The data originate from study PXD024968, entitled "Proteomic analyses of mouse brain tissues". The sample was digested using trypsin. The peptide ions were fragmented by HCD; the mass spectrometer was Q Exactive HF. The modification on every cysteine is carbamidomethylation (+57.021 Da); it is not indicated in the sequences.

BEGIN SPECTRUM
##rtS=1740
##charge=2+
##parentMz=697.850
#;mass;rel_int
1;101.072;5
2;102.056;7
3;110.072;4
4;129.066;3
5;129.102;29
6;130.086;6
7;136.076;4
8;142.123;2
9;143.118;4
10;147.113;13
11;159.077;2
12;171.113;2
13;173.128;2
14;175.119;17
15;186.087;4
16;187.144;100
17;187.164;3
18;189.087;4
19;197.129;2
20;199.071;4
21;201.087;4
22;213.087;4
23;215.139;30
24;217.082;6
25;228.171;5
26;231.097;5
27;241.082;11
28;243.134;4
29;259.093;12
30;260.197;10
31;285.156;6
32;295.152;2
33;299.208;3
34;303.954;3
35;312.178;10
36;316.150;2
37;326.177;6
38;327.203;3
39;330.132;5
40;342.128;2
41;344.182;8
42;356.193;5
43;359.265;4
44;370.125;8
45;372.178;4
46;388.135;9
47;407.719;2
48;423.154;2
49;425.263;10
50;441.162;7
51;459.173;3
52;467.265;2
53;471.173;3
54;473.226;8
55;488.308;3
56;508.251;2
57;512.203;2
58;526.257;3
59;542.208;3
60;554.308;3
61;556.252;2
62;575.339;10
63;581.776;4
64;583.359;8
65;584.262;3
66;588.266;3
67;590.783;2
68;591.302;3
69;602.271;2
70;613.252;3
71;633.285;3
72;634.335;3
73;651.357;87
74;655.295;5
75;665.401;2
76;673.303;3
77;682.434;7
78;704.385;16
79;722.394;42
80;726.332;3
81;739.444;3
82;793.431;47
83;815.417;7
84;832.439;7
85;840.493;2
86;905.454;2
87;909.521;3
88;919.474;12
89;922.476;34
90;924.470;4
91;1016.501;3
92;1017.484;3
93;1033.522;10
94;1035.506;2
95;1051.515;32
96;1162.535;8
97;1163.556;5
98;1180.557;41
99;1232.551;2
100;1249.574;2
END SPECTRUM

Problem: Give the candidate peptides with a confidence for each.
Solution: TIEEEAAPEIHR (high, 99%)

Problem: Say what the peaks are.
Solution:
ion	m/z
imm. E	102.056
imm. H	110.072
y(1)	175.119
a(2)	187.144
b(2)-18	197.129
internal EA	201.087
b(2)	215.139
internal EE-28	231.097
internal EE-18	241.082
internal IE	243.134
internal EE	259.093
y(2)-17	295.152
y(2)	312.178
internal EEA	330.132
b(3)	344.182
internal EEE-18	370.125
internal IEE	372.178
internal EEE	388.135
y(3)	425.263
internal EEEA	459.173
b(4)	473.226
y(9)^2	526.257
y(4)	554.308
y(10)-18^2	581.776
b(5)-18	584.262
y(10)^2	590.783
b(5)	602.271
y(5)-17	634.335
y(5)	651.357
b(6)-18	655.295
b(6)	673.303
y(6)-18	704.385
y(6)	722.394
b(7)-18	726.332
y(7)	793.431
y(8)-17	905.454
y(8)	922.476
y(9)	1051.515
y(10)	1180.557
Likely co-fragmented peptide: VKAVNAVGTSENSQESEVIK, charge 3, m/z 697.03; its peaks: y(1) 147.113, b(2) 228.171, y(2) 260.197, b(3) 299.208, y(3) 359.265, y(4) 488.308, y(5) 575.339, b(6) 583.359, b(8) 739.444, y(7) 832.439, b(9) 840.493, y(8) 919.474, y(9) 1033.522